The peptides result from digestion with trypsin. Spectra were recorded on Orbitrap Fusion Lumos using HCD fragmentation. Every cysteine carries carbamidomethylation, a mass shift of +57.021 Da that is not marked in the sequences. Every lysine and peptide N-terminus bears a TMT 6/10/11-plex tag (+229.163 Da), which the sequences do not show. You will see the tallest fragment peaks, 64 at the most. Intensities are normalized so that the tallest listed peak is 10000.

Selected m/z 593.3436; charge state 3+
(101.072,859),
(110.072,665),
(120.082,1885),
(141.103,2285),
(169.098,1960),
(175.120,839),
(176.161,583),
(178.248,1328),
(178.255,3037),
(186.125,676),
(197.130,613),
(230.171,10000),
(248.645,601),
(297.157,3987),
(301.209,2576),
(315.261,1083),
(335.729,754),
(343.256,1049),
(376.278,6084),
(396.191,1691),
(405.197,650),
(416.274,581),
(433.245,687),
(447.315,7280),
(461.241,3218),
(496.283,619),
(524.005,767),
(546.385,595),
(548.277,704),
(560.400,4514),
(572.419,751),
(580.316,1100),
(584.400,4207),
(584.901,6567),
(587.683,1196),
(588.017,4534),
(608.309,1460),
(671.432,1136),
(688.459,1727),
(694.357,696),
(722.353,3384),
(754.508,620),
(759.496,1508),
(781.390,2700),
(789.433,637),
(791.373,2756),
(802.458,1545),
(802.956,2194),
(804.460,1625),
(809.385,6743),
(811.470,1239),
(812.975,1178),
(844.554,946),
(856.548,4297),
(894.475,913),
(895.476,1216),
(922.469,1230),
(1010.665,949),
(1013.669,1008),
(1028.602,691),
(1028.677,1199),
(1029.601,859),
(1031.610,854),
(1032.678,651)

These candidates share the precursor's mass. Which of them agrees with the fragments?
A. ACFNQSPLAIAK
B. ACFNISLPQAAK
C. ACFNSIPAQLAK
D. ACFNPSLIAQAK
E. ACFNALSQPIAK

(C)
Matched ions (b and y): 7 for A, 8 for B, 12 for C, 7 for D and 7 for E.

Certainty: 99%
Fragment annotation: immonium Q = 101.072; immonium F = 120.082; internal PA-CO = 141.103; internal PA = 169.098; cleaved tag = 230.171; internal PAQ = 297.157; b1 = 301.209; y1 = 376.278; a2 = 433.245; y2 = 447.315; b2 = 461.241; y3 = 560.400; a3 = 580.316; b3 = 608.309; y4-NH3 = 671.432; y4 = 688.459; a4 = 694.357; b4 = 722.353; y5 = 759.496; a5 = 781.390; b5-H2O = 791.373; b5 = 809.385; y6 = 856.548; a6 = 894.475; b6 = 922.469